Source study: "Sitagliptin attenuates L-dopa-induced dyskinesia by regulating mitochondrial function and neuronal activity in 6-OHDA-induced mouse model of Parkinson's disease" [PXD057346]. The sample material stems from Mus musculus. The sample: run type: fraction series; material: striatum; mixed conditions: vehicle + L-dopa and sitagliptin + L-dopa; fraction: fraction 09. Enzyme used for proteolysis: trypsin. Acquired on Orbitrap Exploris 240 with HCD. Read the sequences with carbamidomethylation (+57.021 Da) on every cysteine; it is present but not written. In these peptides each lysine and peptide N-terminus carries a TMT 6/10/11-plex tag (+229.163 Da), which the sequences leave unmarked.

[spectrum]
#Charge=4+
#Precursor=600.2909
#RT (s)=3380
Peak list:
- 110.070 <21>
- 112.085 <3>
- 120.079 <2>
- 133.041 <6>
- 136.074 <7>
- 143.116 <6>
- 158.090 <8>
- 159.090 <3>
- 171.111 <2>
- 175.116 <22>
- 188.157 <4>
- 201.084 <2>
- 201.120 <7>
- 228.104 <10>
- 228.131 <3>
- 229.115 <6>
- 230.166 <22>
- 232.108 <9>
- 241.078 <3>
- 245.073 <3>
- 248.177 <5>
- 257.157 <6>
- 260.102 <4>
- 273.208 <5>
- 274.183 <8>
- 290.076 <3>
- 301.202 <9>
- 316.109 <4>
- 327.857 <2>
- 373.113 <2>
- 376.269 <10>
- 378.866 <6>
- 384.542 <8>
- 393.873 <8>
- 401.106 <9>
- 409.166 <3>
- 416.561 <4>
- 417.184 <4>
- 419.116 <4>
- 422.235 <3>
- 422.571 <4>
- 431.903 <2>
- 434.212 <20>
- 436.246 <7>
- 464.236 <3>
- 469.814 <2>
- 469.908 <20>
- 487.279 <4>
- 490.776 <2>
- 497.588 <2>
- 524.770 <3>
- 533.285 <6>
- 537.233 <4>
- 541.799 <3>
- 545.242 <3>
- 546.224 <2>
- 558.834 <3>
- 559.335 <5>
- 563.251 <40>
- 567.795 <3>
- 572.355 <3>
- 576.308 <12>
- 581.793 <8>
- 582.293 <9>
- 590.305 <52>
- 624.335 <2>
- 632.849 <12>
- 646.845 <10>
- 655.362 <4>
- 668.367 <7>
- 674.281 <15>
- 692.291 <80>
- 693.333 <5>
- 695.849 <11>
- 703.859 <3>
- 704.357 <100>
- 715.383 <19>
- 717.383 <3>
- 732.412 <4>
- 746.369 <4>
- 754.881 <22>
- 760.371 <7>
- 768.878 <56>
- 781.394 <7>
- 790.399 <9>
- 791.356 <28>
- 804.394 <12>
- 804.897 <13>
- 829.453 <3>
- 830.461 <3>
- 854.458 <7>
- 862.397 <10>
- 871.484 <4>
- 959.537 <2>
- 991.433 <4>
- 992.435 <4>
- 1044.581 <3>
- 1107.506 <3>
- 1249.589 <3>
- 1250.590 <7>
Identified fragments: 110.070 -> immonium H, 112.085 -> immonium R-NH3, 133.041 -> immonium C(cam), 143.116 -> internal AV-CO, 158.090 -> y1-NH3, 159.090 -> immonium W, 171.111 -> internal AV, 175.116 -> y1, 201.084 -> internal EA, 201.120 -> internal LD-CO, 228.131 -> internal NL, 229.115 -> internal LD, 230.166 -> cleaved tag, 232.108 -> internal CV-CO, 245.073 -> internal DE, 257.157 -> y2-NH3, 260.102 -> internal CV, 273.208 -> a1, 274.183 -> y2, 290.076 -> internal EC, 301.202 -> b1, 316.109 -> internal DEA, 393.873 -> b8^3+, 401.106 -> internal EEC-H2O, 417.184 -> y3-NH3, 419.116 -> internal EEC, 434.212 -> y3, 436.246 -> b5^2+, 469.908 -> b10^3+, 487.279 -> b2, 524.770 -> b7-NH3^2+, 533.285 -> b7^2+, 545.242 -> y4-H2O, 546.224 -> y4-NH3, 563.251 -> y4, 581.793 -> b8-NH3^2+, 582.293 -> b8-NH3^2+ isotope, 590.305 -> b8^2+, 646.845 -> b9^2+, 674.281 -> y5-H2O, 692.291 -> y5, 695.849 -> b10-NH3^2+, 704.357 -> b10^2+, 715.383 -> b4, 760.371 -> b11-NH3^2+, 768.878 -> b11^2+, 791.356 -> y6, 804.394 -> b12^2+, 804.897 -> b12^2+ isotope, 854.458 -> b5-NH3, 862.397 -> y7, 871.484 -> b5, 991.433 -> y8, 992.435 -> y8 isotope
Sequence: AWLDRHGNLDEAVEECVR
Probability: 0.99
Also possible: none in contention
Modifications: only the fixed ones
Formula: C99[13C]4H161N30[15N]O33S
Calculated monoisotopic mass: 2397.1698 Da
Precursor error: -14.7 ppm
Measured neutral mass: 2397.134 Da
Residues the ladder does not order: L3-D4, H6-G7